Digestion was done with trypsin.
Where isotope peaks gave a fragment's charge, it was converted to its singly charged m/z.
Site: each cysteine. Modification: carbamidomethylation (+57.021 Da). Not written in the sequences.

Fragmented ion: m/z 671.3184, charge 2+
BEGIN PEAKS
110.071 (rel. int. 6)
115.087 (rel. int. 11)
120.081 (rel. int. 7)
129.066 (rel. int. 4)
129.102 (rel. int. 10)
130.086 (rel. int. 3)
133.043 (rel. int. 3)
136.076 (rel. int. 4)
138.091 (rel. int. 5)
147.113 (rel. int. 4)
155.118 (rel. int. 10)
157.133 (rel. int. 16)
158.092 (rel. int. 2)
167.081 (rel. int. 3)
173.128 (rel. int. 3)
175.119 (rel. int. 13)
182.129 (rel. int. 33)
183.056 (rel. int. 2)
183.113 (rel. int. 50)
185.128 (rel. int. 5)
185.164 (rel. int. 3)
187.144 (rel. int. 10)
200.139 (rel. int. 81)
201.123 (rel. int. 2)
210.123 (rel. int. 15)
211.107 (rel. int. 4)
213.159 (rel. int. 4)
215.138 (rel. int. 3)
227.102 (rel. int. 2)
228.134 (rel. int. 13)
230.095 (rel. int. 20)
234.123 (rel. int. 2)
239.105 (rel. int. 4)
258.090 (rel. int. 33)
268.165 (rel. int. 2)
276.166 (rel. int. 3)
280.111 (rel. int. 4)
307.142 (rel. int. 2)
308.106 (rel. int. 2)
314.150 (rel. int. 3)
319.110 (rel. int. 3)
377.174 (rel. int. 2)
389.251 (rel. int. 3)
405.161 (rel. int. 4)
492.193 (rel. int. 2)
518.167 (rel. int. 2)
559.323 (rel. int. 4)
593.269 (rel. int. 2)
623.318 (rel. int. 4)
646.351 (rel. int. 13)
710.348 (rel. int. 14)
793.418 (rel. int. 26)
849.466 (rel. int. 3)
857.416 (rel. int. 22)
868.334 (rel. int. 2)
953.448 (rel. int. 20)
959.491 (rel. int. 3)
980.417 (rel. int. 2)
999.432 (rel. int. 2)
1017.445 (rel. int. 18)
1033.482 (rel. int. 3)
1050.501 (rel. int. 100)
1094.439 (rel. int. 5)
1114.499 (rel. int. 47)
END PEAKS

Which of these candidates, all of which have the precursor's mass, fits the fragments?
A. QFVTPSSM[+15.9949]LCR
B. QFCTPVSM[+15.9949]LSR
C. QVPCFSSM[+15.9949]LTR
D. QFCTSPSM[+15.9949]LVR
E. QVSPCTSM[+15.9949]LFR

Best fit: C

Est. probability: 99%
Assigned peaks: y1 175.119, y2 276.166, y3 389.251, y5 623.318, y6 710.348, y7 857.416, y8 1017.445, y9 1114.499, b2 228.134, y1-NH3 158.092, y6-CH4SO 646.351, y7-CH4SO 793.418, y8-CH4SO 953.448, y8-H2O 999.432, y9-CH4SO 1050.501, b2-H2O 210.123, b2-NH3 211.107, a2 200.139, int. PCF 405.161, int. PCFS 492.193, imm F 120.081, imm C(cam) 133.043